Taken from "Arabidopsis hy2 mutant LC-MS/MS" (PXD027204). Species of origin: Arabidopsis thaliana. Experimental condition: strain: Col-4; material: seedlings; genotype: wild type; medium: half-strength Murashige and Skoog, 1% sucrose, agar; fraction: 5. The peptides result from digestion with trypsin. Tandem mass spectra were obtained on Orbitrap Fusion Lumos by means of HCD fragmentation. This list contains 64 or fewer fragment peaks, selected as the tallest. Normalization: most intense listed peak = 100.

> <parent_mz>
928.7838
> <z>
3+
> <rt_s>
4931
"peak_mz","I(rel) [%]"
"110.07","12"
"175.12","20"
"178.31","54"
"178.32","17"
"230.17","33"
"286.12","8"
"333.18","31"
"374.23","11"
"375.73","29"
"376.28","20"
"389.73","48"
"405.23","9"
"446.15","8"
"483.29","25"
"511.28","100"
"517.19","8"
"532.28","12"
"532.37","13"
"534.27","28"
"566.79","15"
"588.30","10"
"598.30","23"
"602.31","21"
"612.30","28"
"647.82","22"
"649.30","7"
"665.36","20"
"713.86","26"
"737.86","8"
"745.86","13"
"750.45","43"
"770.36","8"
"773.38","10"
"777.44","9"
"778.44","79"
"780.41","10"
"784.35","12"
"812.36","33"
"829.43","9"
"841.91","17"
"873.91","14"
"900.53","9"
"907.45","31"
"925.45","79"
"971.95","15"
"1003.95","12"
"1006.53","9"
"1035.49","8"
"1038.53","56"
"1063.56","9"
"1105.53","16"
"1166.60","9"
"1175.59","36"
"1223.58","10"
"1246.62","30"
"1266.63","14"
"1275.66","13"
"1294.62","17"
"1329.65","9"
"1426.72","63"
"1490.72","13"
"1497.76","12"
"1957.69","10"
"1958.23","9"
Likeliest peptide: (tmt)-SGHPGLPMGC(cam)APM(ox)AHILYDEVMR
Probability correct: 0.99
Other candidates: nothing close
Modified residues: a TMT 6/10/11-plex tag on the N-terminus, carbamidomethylation on C10 and oxidation on M13 | Molecular formula: C117[13C]4H191N32[15N]O34S4 | Precursor mass error: +2.8 ppm | Matched intensity: 75% | Bonds covered: 17 of 22 | Neutral mass: 2783.330 Da | Order not fixed by the main ion series: S1-G2, P4-G5, P7-M8, P12-M13, V21-M22
What each peak is:
175.12	y1
405.23	y3
534.27	y4
649.30	y5
812.36	y6
925.45	y7
1038.53	y8
1175.59	y9
588.30	y9++
1246.62	y10
1490.72	y12
745.86	y12++
1003.95	y17++
374.23	b2
511.28	b3
665.36	b5
333.18	b5++
778.44	b6
389.73	b6++
1006.53	b8
1063.56	b9
532.28	b9++
1223.58	b10
612.30	b10++
1294.62	b11
647.82	b11++
873.91	b15++
1426.72	y12-CH4SO
713.86	y12-CH4SO++
1497.76	y13-CH4SO
971.95	y17-CH4SO++
483.29	a3
750.45	a6
1266.63	a11
907.45	precursor-CH4SO+++
286.12	int(PMG)
446.15	int(PMGC(cam))
517.19	int(PMGC(cam)A)
110.07	immonium H
230.17	cleaved tag